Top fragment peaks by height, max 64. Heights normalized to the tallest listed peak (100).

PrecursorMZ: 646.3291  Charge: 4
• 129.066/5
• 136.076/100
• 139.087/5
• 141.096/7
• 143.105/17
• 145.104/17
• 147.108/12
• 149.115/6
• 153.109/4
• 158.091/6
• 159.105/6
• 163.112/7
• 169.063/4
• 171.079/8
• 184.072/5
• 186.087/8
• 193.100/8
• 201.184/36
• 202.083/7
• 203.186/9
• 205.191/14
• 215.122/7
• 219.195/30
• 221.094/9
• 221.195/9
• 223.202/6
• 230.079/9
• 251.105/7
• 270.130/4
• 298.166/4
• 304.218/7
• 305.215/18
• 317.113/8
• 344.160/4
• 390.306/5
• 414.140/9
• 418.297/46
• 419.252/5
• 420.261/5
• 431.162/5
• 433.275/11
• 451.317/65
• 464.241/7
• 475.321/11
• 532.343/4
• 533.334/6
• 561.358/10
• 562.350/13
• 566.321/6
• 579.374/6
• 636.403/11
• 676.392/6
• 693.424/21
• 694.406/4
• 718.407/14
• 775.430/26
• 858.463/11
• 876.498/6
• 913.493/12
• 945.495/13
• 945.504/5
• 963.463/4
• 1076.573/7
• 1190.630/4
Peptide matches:
1. (itraq8)-IGGDAGTSLNSNDYGYGGQK(itraq8), 0.99
PTMs: an iTRAQ 8-plex tag on the N-terminus and an iTRAQ 8-plex tag on K20 | Elemental formula: C96[13C]14H172N30[15N]2O39 | Error: +0.1 ppm | Matched intensity: 59% | Backbone bonds with an ion: 12 of 19 | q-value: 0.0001 | Species: Homo sapiens | Order taken from the database: D4-A5, T7-L9, S11-Y14, G15-Y16
Ions assigned:
| m/z | ion |
|---|---|
| 129.066 | int(AG) |
| 136.076 | Imm-Y |
| 184.072 | int(NS-18) |
| 186.087 | int(GQ) |
| 193.100 | int(YG-28) |
| 202.083 | int(NS) |
| 221.094 | int(YG) |
| 230.079 | int(ND) |
| 305.215 | tag ion |
| 317.113 | int(SND) |
| 390.306 | a1 |
| 418.297 | b1 |
| 451.317 | y1 |
| 475.321 | b2 |
| 532.343 | b3 |
| 562.350 | y2-17 |
| 579.374 | y2 |
| 636.403 | y3 |
| 676.392 | y4-17 |
| 693.424 | y4 |
| 718.407 | b5 |
| 775.430 | b6 |
| 858.463 | b7-18 |
| 913.493 | y6 |
| 945.495 | b8-18 |
| 1076.573 | b9 |
| 1190.630 | b10 |

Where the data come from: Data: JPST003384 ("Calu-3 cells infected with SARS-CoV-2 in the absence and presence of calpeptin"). Sample: Homo sapiens. Experimental condition: strain: Calu-3; material: cells. The proteins were cleaved with trypsin. Instrument of acquisition: TripleTOF 5600.